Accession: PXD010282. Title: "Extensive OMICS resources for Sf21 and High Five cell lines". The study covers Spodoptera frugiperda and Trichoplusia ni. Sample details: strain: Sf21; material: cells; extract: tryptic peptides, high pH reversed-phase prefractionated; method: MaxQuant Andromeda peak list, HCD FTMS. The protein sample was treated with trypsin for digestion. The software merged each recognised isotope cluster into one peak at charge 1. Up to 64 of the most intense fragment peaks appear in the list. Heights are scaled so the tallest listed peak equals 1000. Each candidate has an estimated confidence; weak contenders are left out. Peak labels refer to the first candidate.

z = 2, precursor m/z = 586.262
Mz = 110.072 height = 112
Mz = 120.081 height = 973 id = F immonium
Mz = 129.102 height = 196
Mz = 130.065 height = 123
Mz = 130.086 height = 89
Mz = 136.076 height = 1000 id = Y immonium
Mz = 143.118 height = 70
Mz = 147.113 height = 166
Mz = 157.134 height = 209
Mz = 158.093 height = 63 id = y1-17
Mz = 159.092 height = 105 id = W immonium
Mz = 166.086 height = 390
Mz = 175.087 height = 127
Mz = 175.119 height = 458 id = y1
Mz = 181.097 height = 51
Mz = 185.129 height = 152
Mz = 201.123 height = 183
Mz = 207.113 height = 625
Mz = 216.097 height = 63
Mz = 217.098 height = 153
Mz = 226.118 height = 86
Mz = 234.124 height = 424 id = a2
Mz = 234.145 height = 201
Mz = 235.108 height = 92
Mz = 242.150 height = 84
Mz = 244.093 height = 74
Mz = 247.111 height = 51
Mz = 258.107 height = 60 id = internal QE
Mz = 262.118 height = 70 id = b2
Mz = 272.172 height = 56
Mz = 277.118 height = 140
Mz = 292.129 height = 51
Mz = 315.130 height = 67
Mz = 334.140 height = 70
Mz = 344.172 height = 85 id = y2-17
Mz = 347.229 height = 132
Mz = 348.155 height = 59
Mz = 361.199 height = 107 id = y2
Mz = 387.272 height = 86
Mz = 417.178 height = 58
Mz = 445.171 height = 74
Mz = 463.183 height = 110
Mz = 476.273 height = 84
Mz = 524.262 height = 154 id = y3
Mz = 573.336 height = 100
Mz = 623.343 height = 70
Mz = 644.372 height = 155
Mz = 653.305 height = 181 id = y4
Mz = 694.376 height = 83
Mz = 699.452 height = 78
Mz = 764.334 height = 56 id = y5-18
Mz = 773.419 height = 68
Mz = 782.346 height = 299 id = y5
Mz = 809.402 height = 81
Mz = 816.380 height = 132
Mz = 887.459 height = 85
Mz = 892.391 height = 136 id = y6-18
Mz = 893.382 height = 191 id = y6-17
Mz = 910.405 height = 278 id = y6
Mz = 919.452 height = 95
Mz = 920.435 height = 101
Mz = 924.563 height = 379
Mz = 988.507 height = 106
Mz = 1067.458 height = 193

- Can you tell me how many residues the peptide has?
  8 residues.

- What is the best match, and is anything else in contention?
  NFQEEYWR
Confidence in the match: confident
Next best: n/a